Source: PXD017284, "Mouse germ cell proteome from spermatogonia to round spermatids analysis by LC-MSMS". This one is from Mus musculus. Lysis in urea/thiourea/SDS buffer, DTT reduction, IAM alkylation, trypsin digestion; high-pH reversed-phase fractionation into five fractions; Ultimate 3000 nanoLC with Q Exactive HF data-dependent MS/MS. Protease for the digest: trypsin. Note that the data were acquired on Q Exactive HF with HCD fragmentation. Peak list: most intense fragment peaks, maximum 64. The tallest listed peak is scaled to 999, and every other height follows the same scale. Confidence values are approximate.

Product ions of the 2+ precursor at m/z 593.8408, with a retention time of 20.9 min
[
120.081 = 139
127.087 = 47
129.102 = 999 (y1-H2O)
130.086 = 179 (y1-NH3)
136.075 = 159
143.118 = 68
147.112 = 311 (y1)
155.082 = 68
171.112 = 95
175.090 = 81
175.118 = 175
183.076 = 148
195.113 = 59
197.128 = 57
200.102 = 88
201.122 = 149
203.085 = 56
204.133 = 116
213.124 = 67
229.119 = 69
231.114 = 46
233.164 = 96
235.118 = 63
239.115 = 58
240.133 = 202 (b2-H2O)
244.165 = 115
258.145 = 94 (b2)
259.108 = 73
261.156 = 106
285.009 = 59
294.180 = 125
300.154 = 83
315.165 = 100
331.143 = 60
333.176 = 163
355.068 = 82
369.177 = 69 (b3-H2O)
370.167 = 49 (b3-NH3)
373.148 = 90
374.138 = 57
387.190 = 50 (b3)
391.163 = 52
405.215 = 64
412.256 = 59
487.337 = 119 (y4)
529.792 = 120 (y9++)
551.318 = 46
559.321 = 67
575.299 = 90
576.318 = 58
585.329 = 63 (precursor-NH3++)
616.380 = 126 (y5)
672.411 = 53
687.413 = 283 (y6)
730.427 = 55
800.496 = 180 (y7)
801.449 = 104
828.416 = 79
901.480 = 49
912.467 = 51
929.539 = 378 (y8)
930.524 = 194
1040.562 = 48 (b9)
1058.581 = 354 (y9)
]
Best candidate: KEELAEALRK (0.99)
Mods: none
Elemental formula: C51H91N15O17
Precursor error: -3.9 ppm
Bond coverage: 7 of 9
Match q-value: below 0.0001
Protein match: DNA replication licensing factor MCM4 (Mcm4, P49717)
Residues: 797-806